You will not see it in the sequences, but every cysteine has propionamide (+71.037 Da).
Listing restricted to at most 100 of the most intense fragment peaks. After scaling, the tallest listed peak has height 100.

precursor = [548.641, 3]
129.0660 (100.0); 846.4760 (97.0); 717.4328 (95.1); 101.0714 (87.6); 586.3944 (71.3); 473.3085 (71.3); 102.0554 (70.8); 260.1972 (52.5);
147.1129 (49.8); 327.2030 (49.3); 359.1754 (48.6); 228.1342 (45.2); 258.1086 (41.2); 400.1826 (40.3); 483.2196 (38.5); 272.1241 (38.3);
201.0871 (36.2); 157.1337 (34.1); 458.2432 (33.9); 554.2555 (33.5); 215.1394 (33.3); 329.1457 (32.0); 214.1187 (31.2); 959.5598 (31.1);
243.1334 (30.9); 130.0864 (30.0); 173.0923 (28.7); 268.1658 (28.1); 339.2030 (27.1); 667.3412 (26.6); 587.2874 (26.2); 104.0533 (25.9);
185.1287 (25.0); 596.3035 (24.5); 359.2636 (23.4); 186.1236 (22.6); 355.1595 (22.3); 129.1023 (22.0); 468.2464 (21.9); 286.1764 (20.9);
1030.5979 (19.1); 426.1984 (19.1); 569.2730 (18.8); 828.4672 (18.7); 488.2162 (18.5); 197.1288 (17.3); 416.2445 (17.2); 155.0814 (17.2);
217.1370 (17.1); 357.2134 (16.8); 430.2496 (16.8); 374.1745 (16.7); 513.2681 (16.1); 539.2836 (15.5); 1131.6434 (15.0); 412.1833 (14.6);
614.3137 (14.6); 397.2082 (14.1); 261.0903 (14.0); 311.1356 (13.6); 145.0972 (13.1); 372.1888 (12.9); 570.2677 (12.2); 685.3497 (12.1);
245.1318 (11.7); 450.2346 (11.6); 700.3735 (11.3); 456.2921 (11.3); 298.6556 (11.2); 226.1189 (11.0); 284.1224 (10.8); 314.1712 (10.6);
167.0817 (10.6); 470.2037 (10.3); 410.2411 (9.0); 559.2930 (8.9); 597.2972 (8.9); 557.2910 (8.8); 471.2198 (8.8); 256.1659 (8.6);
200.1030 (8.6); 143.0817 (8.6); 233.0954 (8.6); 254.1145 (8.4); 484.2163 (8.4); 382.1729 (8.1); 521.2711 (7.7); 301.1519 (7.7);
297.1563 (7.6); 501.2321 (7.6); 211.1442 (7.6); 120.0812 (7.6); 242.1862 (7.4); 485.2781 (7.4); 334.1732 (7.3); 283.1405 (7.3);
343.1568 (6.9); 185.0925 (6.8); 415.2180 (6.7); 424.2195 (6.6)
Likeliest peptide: GAEAALTALEMINVIK
Confidence in the match: 99%
PTMs: none; Molecular formula: C72H126N18O23S; Intensity explained: 78%; Neutral mass: 1642.901 Da; Order taken from the database: G1-A2
Assignments: 147.1129 y1, 260.1972 y2, 359.2636 y3, 473.3085 y4, 586.3944 y5, 717.4328 y6, 846.4760 y7, 959.5598 y8, 1030.5979 y9, 1131.6434 y10, 129.0660 b2, 258.1086 b3, 329.1457 b4, 400.1826 b5, 513.2681 b6, 614.3137 b7, 685.3497 b8, 129.1023 y1-H2O, 130.0864 y1-NH3, 242.1862 y2-H2O, 828.4672 y7-H2O, 311.1356 b4-H2O, 382.1729 b5-H2O, 596.3035 b7-H2O, 667.3412 b8-H2O, 101.0714 a2, 301.1519 a4, 372.1888 a5, 143.0817 int(AA), 145.0972 int(TA-CO), 155.0814 int(TA-H2O), 157.1337 int(AL-CO), 173.0923 int(TA), 185.1287 int(AL), 186.1236 int(NV-CO), 197.1288 int(LT-H2O), 201.0871 int(AE), 214.1187 int(NV), 215.1394 int(LT), 217.1370 int(MI-CO), 228.1342 int(IN), 233.0954 int(EM-CO), 243.1334 int(LE), 245.1318 int(MI), 254.1145 int(AEA-H2O), 256.1659 int(AAL), 261.0903 int(EM), 268.1658 int(ALT-H2O), 272.1241 int(AEA), 286.1764 int(ALT), 314.1712 int(ALE), 327.2030 int(INV), 357.2134 int(AALT), 359.1754 int(MIN), 374.1745 int(LEM), 415.2180 int(TALE), 458.2432 int(MINV), 488.2162 int(EMIN), 102.0554 Imm-E, 104.0533 Imm-M

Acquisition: The proteins had been digested by trypsin. MS/MS acquired on Q Exactive.